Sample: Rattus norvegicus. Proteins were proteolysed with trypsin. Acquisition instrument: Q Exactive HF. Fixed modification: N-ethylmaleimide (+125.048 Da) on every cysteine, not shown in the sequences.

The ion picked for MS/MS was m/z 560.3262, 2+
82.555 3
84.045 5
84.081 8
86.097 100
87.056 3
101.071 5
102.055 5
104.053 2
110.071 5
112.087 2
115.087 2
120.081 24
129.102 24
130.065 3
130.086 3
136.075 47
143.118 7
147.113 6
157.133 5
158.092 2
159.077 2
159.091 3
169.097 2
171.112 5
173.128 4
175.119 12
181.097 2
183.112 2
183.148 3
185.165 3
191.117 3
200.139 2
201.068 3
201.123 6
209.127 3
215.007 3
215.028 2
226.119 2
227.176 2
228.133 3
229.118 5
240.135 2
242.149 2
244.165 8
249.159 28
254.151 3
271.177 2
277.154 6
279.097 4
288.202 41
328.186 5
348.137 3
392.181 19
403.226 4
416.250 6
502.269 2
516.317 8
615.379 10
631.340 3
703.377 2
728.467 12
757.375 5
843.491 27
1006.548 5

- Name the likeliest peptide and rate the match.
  {"LYDLVIDLR": 0.99}

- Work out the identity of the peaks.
  imm(L/I) 86.097; imm(R-NH3) 112.087; imm(Y) 136.075; y1-NH3 158.092; y1 175.119; int(DL-CO) 201.123; int(DL) 229.118; a2 249.159; y2-NH3 271.177; b2 277.154; int(YD) 279.097; y2 288.202; int(DLV) 328.186; b3 392.181; y3 403.226; y4 516.317; y5 615.379; y6 728.467; y7 843.491; y8 1006.548

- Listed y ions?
  y1, y2, y3, y4, y5, y6, y7 and y8.

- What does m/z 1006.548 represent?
  m/z 1006.548 is assigned as y8, that is, the last 8 residues (YDLVIDLR), charge 1+.

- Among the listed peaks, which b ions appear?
  b2 and b3.

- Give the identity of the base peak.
  m/z 86.097 is labelled imm(L/I), which refers to the immonium ion of leucine or isoleucine.